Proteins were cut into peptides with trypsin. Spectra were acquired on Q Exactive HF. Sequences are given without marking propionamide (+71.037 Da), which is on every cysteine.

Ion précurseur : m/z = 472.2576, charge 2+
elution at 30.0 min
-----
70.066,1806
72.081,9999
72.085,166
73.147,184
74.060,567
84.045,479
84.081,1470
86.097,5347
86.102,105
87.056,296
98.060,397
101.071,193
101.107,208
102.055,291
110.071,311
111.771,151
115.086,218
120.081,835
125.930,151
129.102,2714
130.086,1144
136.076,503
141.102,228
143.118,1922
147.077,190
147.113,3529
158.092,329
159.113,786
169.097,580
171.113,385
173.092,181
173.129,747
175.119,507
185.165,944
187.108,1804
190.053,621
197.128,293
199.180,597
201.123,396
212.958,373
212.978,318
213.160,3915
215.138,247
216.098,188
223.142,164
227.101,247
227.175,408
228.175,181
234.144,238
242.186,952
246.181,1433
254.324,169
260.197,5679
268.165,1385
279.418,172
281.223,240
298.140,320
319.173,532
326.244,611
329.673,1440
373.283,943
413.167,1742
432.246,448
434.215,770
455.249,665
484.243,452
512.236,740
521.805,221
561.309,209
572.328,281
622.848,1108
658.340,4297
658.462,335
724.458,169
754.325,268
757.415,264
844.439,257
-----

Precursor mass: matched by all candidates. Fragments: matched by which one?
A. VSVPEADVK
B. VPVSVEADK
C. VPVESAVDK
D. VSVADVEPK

A fits best.

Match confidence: 99%
Ion assignments: imm P 70.066 | imm V 72.081 | imm E-H2O 84.045 | imm K-NH3 84.081 | imm K 101.107 | imm E 102.055 | y1-H2O 129.102 | y1-NH3 130.086 | y1 147.113 | a2 159.113 | b2-H2O 169.097 | b2 187.108 | y2 246.181 | b3-H2O 268.165 | int. PEA 298.140 | y6²⁺ 329.673 | int. PEAD 413.167 | y4 432.246 | int. PEADV 512.236 | y6 658.340 | y7 757.415 | y8 844.439